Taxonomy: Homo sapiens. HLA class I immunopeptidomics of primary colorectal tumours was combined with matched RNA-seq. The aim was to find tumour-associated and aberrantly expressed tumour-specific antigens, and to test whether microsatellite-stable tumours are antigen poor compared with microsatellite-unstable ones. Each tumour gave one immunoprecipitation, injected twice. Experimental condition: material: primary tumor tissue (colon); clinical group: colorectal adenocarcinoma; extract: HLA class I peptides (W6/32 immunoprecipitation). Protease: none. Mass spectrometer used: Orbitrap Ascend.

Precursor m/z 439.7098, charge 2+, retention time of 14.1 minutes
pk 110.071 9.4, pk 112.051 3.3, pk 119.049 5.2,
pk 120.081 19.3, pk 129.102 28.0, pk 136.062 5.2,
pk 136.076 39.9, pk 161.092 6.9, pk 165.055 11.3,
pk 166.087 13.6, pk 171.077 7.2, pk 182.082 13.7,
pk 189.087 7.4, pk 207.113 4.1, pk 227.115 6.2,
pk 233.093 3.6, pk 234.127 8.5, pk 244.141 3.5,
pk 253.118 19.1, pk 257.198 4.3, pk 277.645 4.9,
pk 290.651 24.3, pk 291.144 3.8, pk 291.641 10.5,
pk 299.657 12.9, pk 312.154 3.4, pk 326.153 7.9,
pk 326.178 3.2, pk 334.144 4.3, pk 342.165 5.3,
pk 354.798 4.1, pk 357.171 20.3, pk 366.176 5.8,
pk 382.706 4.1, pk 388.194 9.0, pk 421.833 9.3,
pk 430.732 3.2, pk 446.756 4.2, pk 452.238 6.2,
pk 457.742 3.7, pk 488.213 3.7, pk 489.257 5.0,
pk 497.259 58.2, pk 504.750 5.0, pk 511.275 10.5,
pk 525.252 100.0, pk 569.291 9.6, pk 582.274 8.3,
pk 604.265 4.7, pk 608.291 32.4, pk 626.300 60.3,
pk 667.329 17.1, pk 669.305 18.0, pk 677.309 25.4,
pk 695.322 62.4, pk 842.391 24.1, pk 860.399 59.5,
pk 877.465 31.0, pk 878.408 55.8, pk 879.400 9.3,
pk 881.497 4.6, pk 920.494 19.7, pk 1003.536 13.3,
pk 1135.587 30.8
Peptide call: SRSGHTSF
Assignment confidence: 99%
Formula: C36H55N13O13; Calculated mass: 877.4042 Da; Mass error: +0.9 ppm; Intensity explained: 45%; Bonds covered: 5 of 7
What each peak is:
* 525.25 = b5
* 695.32 = b7-H2O
* 626.30 = b6
* 497.26 = a5
* 878.41 = p
* 608.29 = b6-H2O
* 357.17 = b7²⁺
* 120.08 = immonium F
* 253.12 = y2
* 166.09 = y1
* 110.07 = immonium H
* 388.19 = b4
* 227.12 = b2-NH3
* 244.14 = b2